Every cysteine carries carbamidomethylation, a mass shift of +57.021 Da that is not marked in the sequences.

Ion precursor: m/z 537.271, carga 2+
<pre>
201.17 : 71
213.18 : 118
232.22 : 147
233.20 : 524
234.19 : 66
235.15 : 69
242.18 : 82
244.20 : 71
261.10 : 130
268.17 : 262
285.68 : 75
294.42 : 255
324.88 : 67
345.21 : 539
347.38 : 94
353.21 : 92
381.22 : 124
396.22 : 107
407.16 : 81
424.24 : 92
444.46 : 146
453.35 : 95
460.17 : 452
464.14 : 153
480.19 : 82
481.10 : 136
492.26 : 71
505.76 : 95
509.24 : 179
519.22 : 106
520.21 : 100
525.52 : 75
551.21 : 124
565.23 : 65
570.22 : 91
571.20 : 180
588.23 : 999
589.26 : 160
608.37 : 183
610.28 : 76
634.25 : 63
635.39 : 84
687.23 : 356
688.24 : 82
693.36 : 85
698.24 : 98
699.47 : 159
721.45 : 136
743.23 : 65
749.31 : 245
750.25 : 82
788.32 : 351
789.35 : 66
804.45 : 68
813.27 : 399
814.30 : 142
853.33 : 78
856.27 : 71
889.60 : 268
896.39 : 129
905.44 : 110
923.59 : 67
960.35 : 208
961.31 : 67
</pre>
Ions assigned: 407.16 y(3) +LFK | 464.14 y(4) +G | 551.21 y(5) +S | 698.24 y(6) +M(+15.99) | 813.27 y(7) +D | 960.35 y(8) +F | 261.10 b(2) +LF | 610.28 b(5) +DM(+15.99)S | 814.30 y(7) 13C | 961.31 y(8) 13C
Proposed peptide: LFDM(+15.99)SGLFK, probability 99%
Modifications: oxidation on M4; Intensity explained: 15%; Bond coverage: 6 of 8; Protein: Anti-sigma F factor antagonist (spoIIAA, P10727); Residues the ladder does not order: L7-K9

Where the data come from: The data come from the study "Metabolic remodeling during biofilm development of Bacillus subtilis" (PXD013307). Sampled organism(s): Bacillus subtilis subsp. subtilis NCIB 3610 = ATCC 6051 = DSM 10. Conditions of this sample: strain: NCIB 3610; material: pellicle biofilm cells; time: 28 h. Digestion: trypsin. Fragmentation technique: HCD. The fragment scans are low resolution (about ±0.5 m/z).